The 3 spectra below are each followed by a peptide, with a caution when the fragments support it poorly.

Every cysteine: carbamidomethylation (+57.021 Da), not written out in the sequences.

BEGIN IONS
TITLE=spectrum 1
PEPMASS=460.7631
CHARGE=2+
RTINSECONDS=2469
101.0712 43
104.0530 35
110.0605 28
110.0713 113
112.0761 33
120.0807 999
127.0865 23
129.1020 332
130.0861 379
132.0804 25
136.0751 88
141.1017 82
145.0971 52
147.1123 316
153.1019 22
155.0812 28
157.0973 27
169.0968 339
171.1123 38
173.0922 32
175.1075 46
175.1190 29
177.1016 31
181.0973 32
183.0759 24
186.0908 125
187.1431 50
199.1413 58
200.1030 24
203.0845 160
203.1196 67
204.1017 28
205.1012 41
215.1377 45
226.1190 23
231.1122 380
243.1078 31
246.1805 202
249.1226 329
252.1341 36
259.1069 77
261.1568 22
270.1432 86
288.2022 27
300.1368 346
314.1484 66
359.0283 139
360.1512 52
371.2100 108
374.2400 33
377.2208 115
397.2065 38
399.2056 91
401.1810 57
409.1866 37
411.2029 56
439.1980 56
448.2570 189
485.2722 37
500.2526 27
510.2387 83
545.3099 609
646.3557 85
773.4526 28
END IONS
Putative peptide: FGTLQNLK (prob. 95%)
PTMs: none | Formula: C42H69N11O12 | Bonds covered: 4 of 7 | Protein match: 2',3'-cyclic-nucleotide 2'-phosphodiesterase/3'-nucleotidase (HMPREF9195_00555, A0AA87TFS9) | Order taken from the database: T3-Q5, N6-L7
Fragment ions: y1+ +K at 147.1123, y3+ +NL at 374.2400, y7+ at 773.4526, b2+ +FG at 205.1012, y1-H2O+ at 129.1020, y1-NH3+ at 130.0861, y4-NH3+ at 485.2722, a2+ at 177.1016, Q immonium at 101.0712, F immonium at 120.0807
Probably mixed in: EFTPAMVK, 2+, precursor 461.74. Ions: y2+ at 246.1805, y3+ at 377.2208, y4+ at 448.2570, y5+ at 545.3099, y6+ at 646.3557

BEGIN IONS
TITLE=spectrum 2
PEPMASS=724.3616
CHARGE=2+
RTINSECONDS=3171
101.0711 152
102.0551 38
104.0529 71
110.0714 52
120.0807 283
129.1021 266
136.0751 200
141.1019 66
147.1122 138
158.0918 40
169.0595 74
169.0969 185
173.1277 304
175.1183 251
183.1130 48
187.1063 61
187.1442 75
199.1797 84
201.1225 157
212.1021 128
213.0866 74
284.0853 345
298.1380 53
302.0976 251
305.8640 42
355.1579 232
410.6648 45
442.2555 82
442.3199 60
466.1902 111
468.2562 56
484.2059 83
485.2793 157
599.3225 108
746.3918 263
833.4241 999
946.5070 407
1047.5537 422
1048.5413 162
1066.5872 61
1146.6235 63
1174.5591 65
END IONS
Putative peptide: EGDVTISFNPNVR (prob. 99%)
PTMs: none | Formula: C62H98N18O22 | Bonds covered: 8 of 12 | Protein match: 2',3'-cyclic-nucleotide 2'-phosphodiesterase/3'-nucleotidase (HMPREF9195_00555, A0AA87TFS9) | Order taken from the database: E1-D3, P10-V12
Fragment ions: y1+ +R at 175.1183, y4+ +PNV at 485.2793, y5+ +N at 599.3225, y6+ +F at 746.3918, y7+ +S at 833.4241, y8+ +I at 946.5070, y9+ +T at 1047.5537, y10+ +V at 1146.6235, b3+ +EGD at 302.0976, y1-NH3+ at 158.0918, y4-NH3+ at 468.2562, b2-H2O+ at 169.0595, b3-H2O+ at 284.0853, b5-H2O+ at 484.2059, a1+ at 102.0551, internal-VT-CO at 173.1277, internal-VT-H2O at 183.1130, internal-VT at 201.1225, internal-NP at 212.1021, F immonium at 120.0807

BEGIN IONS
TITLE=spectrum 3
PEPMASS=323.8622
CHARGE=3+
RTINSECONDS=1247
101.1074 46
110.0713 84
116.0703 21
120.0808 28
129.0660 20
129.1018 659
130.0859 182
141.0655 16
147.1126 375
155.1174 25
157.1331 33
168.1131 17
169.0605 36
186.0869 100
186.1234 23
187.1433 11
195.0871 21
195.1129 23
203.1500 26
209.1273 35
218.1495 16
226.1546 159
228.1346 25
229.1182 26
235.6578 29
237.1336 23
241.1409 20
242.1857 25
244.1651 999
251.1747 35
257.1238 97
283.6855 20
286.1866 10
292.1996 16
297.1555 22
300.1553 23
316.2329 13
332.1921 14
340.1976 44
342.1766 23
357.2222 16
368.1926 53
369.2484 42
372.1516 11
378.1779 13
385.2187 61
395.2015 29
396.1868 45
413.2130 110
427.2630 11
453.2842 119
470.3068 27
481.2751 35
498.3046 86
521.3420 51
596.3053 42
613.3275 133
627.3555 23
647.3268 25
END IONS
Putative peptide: IRDLLDPK (prob. 65%)
Fragment ions: y1+ +K at 147.1126, y2+ +P at 244.1651, b3+ +IRD at 385.2187, b4+ +L at 498.3046, y1-H2O+ at 129.1018, y1-NH3+ at 130.0859, y2-H2O+ at 226.1546, b3-NH3+ at 368.1926, b4-NH3+ at 481.2751, b4-NH3++ at 241.1409, a3+ at 357.2222, a4+ at 470.3068, internal-DL at 229.1182, K immonium at 101.1074

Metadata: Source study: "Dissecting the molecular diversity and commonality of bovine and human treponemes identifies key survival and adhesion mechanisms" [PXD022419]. Sample conditions: material: cell pellet. For digestion, trypsin was used. Instrument = Q Exactive.